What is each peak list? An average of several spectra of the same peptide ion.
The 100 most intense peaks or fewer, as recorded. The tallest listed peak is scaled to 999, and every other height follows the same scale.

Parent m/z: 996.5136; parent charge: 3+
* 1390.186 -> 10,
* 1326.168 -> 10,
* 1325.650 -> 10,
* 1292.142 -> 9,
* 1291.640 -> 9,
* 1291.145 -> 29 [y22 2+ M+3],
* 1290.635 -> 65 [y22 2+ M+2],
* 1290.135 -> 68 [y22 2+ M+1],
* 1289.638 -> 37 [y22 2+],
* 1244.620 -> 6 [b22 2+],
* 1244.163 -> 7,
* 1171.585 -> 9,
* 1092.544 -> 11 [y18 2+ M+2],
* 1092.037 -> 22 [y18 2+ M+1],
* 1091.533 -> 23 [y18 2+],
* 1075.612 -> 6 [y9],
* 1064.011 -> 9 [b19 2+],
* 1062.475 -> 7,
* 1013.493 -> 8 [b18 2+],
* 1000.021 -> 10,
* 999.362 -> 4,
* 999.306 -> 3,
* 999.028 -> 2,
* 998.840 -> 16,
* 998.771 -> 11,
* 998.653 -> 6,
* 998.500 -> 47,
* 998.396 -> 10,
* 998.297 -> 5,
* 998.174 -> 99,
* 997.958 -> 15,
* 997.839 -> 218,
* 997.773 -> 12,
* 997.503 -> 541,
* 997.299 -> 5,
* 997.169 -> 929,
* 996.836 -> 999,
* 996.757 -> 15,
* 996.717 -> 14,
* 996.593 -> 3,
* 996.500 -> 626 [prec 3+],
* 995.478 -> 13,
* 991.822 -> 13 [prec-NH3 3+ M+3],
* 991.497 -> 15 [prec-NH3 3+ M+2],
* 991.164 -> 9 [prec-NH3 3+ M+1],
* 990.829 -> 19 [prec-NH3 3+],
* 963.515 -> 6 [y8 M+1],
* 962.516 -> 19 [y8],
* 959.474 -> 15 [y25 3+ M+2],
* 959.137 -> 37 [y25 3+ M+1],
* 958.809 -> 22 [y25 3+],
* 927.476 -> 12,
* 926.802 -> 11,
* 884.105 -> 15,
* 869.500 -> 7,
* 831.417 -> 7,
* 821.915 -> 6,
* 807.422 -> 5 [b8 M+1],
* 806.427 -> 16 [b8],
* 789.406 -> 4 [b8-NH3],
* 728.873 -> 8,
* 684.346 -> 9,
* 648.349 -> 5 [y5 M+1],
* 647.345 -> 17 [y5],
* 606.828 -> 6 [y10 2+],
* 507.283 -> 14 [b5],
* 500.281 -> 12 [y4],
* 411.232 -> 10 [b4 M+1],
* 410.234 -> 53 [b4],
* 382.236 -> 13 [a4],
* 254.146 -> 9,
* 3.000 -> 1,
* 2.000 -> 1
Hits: {"LPQAPGELPTLNDWENHLTTIFPEVR": "fairly confident"}
Molecular formula: C136H207N35O41; Explained intensity: 28%; Stretches of unproven order: P2-A4, G6-L8, P9-N16, T20-I21, P23-R26

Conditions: Sampled organism(s): Zea mays. The peptide ions were fragmented by CID.